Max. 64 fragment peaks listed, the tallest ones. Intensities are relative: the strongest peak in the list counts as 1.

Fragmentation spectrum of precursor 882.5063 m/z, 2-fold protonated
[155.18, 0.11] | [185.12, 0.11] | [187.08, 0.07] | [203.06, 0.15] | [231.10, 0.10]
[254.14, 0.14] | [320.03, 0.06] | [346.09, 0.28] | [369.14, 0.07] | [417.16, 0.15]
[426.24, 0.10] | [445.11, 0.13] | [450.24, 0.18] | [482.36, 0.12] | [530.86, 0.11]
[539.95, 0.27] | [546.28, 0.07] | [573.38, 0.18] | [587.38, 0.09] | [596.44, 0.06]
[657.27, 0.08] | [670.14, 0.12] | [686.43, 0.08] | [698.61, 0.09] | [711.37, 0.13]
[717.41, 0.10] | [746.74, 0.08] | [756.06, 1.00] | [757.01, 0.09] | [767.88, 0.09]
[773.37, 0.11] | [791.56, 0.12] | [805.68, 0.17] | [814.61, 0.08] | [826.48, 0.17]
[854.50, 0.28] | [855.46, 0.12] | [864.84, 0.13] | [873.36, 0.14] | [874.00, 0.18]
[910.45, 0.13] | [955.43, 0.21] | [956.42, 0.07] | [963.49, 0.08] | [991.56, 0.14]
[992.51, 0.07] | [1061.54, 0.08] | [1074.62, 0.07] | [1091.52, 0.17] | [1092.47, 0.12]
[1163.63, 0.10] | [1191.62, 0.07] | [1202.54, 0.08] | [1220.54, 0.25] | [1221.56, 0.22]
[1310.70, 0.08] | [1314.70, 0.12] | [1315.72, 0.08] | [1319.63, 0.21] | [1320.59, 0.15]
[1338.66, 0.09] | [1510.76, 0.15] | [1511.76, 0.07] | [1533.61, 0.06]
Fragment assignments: 155.18 (y1), 254.14 (y2), 369.14 (y3), 426.24 (y4), 450.24 (b4), 539.95 (b10^2), 573.38 (y5), 587.38 (b6-NH3), 596.44 (b11^2), 686.43 (y6), 698.61 (b13^2), 717.41 (b7), 756.06 (b14^2), 773.37 (y7), 854.50 (b8), 855.46 (b8 isotope), 873.36 (parent-H2O^2), 910.45 (y8), 963.49 (a9), 991.56 (b9), 992.51 (b9 isotope), 1061.54 (b10-NH3), 1163.63 (a11), 1191.62 (b11), 1310.70 (a12), 1314.70 (y12), 1315.72 (y12 isotope), 1338.66 (b12), 1510.76 (b14), 1511.76 (b14 isotope)
Rank 1: LGLR[Label:13C(6)15N(4)]PGIHHSLFGDVK[Label:13C(6)15N(2)], 99%
Modifications: a heavy SILAC label on R4 and a heavy SILAC label on K16 | Elemental formula: C68[13C]12H128N18[15N]6O20 | Precursor mass error: +1.1 ppm | Matched intensity: 50% | Cleavages seen: 10 of 15 | Protein's organism: Homo sapiens | Order not shown by the fragments: L1-R4, P5-I7

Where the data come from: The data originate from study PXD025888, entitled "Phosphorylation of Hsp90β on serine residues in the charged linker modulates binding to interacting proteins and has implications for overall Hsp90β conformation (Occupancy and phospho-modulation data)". The sample analysed here came from Homo sapiens. Data were collected on Orbitrap Fusion. Fragment m/z values are accurate only to about 0.5.